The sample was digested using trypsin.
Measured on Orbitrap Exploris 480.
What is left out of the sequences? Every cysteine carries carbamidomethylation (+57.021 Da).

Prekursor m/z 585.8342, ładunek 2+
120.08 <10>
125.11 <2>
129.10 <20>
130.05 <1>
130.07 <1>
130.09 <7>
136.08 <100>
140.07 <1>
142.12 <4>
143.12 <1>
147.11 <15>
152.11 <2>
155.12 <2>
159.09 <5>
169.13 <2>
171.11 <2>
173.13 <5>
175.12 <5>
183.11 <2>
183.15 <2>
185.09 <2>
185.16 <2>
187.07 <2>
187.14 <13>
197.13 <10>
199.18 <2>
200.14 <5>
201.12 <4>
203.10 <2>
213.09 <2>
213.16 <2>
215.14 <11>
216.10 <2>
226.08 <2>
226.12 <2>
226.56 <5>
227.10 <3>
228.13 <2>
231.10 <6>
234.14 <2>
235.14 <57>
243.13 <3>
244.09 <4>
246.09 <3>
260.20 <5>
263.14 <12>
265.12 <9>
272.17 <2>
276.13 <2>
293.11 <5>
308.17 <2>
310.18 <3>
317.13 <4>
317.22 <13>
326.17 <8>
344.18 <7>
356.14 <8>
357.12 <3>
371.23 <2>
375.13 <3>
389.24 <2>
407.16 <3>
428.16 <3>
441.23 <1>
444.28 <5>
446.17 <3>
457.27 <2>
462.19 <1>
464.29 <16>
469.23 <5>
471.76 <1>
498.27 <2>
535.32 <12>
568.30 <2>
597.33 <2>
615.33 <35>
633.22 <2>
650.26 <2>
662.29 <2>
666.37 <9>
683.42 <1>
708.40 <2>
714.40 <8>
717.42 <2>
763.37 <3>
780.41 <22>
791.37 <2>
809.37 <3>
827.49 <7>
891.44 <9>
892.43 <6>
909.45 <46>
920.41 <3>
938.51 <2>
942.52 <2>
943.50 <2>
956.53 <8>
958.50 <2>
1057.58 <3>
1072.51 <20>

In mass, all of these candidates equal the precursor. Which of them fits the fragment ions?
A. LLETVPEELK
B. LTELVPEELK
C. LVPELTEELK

Final answer: B, LTELVPEELK. Matched b and y ions per candidate: 8 for A, 12 for B and 6 for C.

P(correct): 99%
Ions assigned:
147.11,y1
260.20,y2
389.24,y3
615.33,y5
308.17,y5++
714.40,y6
827.49,y7
956.53,y8
1057.58,y9
215.14,b2
344.18,b3
457.27,b4
129.10,y1-H2O
130.09,y1-NH3
371.23,y3-H2O
597.33,y5-H2O
938.51,y8-H2O
197.13,b2-H2O
326.17,b3-H2O
187.14,a2
356.14,int PEE
469.23,int PEEL